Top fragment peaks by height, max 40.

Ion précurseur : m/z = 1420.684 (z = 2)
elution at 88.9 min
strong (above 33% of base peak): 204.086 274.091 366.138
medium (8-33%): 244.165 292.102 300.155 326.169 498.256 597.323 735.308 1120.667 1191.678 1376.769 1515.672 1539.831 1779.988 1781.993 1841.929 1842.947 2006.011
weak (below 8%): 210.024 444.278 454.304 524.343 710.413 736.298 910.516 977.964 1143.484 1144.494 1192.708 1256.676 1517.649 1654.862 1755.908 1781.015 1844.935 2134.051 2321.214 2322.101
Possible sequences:
#1 NQFMWEYSTNYGQAPLSLLVSYTK (fairly high, 90%)
Elemental formula: C131H190N30O39S; Calculated mass: 2839.3527 Da; Backbone bonds with an ion: 10 of 23; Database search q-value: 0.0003; From protein: Vitamin D-binding protein (GC, P02774); Position in protein: 157-180; Species: Homo sapiens
Fragment annotation: 1120.67 y10 | 498.26 y4 | 1842.95 y17 isotope | 1376.77 y13 | 1191.68 y11 | 1841.93 y17 | 1539.83 y14 | 597.32 y5 | 710.41 y6 | 524.34 int PLSLL | 2134.05 y19 | 910.52 y8

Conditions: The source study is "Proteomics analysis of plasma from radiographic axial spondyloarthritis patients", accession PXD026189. Sample origin: Homo sapiens. Conditions of this sample: material: depleted plasma; treatment: adalimumab; clinical group: axial spondyloarthritis, non-responder. enzyme=trypsin. Mass spectrometer: Q Exactive HF.